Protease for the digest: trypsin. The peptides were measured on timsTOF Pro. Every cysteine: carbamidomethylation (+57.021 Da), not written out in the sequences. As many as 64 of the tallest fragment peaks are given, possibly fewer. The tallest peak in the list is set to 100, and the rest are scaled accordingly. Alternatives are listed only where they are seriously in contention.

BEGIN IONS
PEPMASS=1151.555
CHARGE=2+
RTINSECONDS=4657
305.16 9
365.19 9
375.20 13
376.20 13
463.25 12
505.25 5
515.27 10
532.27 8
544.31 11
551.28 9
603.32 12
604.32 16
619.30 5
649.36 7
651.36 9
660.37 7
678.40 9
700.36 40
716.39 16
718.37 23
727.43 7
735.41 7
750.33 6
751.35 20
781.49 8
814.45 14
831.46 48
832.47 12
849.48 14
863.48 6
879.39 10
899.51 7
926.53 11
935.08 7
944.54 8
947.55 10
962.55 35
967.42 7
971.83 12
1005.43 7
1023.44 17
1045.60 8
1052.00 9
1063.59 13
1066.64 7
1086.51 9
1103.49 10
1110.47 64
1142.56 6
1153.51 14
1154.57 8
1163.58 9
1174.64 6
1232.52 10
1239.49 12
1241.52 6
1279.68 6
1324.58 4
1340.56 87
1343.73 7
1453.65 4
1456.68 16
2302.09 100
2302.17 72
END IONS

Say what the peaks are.
- y3, 375.20
- y6, 750.33
- y7, 879.39
- y9, 1023.44
- y10, 1110.47
- y11, 1239.49
- y12, 1340.56
- y13, 1453.65
- b4, 463.25
- b6, 649.36
- b8, 849.48
- b9, 962.55
- b10, 1063.59
- b12, 1279.68
- y9-18, 1005.43
- b5-18, 532.27
- b7-18, 718.37
- b8-18, 831.46
- b9-18, 944.54
- b10-18, 1045.60
- b11-18, 1174.64
- parent-18(2+), 1142.56

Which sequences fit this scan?
SIYVSVSLLTESGSEM(ox)VEAER
How sure: near certain, 99%

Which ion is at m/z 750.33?
m/z 750.33 is y6: the last 6 residues (MVEAER), charge 1+.

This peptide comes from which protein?
Complement C3 (LOC113049641, A0A6P6K6U1, Carassius auratus), residues 321 to 341; number of other genes with the same peptide: 16.

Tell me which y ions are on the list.
y3, y6, y7, y9, y10, y11, y12 and y13.

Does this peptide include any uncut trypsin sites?
It has none.